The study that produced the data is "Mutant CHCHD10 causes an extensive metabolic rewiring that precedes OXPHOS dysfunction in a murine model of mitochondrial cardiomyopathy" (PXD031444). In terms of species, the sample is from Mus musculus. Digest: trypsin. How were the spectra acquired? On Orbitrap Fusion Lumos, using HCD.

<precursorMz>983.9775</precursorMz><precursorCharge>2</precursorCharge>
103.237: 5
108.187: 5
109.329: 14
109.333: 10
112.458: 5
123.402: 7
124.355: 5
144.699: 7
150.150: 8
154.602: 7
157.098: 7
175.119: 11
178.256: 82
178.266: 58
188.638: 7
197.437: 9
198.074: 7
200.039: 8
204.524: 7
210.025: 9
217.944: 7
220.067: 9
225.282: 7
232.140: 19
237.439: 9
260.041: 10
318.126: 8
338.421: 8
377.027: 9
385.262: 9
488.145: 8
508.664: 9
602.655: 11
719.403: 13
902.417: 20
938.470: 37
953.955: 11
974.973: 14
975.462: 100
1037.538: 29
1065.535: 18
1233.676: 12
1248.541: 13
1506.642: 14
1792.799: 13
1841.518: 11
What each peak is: y1 = 175.119; y2 = 232.140; b3 = 719.403; y8 = 902.417; prec-H2O++ = 974.973; prec-NH3++ = 975.462; a6 = 1037.538; b6 = 1065.535; y11 = 1248.541; y13 = 1506.642
First choice: (tmtpro)-REEC(cam)SVPVC(cam)GQEGR
Confidence: probable, 90%
Chemical formula: C72[13C]7H132N24[15N]2O28S2 | Explained intensity: 36% | Cleavages seen: 5 of 13 | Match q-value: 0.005 | Protein: Prothrombin (F2, P19221) | Residues: 179-192 | Precursor neutral mass: 1965.940 Da | Order taken from the database: C4-V6, P7-E12